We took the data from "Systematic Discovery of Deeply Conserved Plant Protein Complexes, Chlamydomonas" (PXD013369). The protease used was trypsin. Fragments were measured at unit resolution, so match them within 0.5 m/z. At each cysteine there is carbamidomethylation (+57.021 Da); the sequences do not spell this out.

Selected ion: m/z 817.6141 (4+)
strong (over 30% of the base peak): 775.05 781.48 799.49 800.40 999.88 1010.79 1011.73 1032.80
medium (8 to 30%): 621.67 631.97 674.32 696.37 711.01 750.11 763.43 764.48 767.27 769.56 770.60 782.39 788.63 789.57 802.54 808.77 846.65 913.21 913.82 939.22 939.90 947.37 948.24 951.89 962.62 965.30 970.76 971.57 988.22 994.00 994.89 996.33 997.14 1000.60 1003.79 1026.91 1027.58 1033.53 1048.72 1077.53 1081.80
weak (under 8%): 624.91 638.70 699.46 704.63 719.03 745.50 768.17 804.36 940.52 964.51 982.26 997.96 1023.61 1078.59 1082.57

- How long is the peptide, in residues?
  Residue count: 30.

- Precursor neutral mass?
  That works out to 3266.427 Da: (m/z − 1.00728) × 4.

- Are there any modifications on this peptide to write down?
  Modifications to report: none.

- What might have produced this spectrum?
  ATVSGDHWDHGLNGENWEGKDGAGNAWVCK
Assignment confidence: 0.99

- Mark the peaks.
  846.65 [y15^2+]; 939.22 [b17^2+ or y17^2+]; 962.62 [y9]; 999.88 [y27^3+]; 1032.80 [y28^3+]; 1077.53 [y10]; 1078.59 [y10 13C]; 1081.80 [y20^2+]